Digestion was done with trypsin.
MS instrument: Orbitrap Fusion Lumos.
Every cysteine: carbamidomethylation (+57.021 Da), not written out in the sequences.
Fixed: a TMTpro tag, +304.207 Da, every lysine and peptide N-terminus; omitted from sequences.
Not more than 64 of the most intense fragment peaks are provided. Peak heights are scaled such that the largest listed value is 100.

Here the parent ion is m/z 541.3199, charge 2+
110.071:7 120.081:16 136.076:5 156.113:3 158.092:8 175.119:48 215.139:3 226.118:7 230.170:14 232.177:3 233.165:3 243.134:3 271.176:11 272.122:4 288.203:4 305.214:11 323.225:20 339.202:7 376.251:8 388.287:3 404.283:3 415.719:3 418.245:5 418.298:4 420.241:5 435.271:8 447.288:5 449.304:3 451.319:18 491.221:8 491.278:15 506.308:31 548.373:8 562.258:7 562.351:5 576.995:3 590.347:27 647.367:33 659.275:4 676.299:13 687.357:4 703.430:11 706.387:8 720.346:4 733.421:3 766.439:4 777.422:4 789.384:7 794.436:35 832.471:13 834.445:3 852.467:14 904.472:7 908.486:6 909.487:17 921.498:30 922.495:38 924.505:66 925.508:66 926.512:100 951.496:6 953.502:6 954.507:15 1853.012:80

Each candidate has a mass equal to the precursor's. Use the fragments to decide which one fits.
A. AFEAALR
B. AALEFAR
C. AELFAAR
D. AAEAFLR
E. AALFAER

D, namely AAEAFLR. Counting the matched b and y ions gives 5 for A, 4 for B, 3 for C, 9 for D and 4 for E.

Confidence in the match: 99%
Peak annotations:
immonium F 120.081
y1-NH3 158.092
y1 175.119
y2-NH3 271.176
AEA internal 272.122
y2 288.203
intact tag 305.214
b1 376.251
y3-NH3 418.245
y3 435.271
b2 447.288
y4 506.308
b4 647.367
y6 706.387
a5 766.439
b5 794.436